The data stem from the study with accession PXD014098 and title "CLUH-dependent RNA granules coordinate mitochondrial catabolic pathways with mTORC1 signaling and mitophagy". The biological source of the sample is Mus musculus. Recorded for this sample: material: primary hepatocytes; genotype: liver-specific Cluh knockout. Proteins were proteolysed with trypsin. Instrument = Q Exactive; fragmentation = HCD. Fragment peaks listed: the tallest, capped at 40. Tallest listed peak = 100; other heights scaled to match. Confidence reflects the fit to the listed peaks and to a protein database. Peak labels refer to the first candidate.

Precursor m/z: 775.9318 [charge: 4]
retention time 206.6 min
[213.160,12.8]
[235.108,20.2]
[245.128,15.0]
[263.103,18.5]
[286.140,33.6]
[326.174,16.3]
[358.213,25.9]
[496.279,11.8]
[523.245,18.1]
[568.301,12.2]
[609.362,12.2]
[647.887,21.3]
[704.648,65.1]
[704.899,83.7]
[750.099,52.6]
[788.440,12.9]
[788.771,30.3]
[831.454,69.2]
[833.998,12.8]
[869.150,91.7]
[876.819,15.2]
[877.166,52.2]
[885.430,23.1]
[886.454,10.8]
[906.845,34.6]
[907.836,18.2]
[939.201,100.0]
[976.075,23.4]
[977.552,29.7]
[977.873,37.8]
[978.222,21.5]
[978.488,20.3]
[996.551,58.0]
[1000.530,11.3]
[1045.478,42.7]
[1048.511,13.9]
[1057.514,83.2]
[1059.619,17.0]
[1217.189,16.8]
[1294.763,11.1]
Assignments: 1294.763 (y11); 647.887 (y11++); 750.099 (y20+++); 788.440 (y21+++); 831.454 (y22+++); 869.150 (y23+++); 906.845 (y24+++); 939.201 (y25+++); 704.648 (y25++++); 996.551 (y27+++); 286.140 (b3); 496.279 (b5); 609.362 (b6); 213.160 (internal VL); 326.174 (internal DPL); 568.301 (internal PLLED); 704.899 (y25++++ isotope); 788.771 (y21+++ isotope)
Sequence: LGDPLLEDTRMGPLINAPHLERVLGFVK (0.90)
Modified residues: none
Intensity explained: 57%
Bonds covered: 8 of 27
Source protein: 4-trimethylaminobutyraldehyde dehydrogenase (Aldh9a1, Q9JLJ2)
Organism: Mus musculus